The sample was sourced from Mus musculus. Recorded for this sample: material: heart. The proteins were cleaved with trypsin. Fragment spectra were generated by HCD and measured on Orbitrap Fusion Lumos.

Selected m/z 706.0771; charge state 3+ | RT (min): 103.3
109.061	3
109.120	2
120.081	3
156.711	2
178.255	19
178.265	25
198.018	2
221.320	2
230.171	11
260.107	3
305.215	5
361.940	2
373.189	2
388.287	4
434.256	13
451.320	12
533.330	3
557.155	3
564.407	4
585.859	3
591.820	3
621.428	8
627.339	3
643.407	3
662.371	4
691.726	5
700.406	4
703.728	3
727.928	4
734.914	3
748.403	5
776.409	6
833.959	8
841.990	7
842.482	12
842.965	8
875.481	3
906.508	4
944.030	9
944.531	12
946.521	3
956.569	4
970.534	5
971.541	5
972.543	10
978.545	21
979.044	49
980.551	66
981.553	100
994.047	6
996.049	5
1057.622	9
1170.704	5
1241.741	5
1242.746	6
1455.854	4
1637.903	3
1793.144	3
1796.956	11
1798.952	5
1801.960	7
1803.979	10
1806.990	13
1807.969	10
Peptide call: [TMTpro]-EVENVAITALEGLK[TMTpro] with a sodium ion in place of a proton (+21.982 Da); the site is not settled
Conf.: 90%
Taxon: Mus musculus | Observed mass: 2115.209 Da
Fragment ions: 451.32 (y1), 564.41 (y2), 621.43 (y3), 956.57 (y6), 1057.62 (y7), 1170.70 (y8), 585.86 (y8++), 1241.74 (y9), 727.93 (y11++), 841.99 (y13++), 434.26 (b1), 533.33 (b2), 662.37 (b3), 776.41 (b4), 875.48 (b5), 946.52 (b6), 700.41 (parent-NH3+++), 305.22 (intact tag), 1242.75 (y9 13C)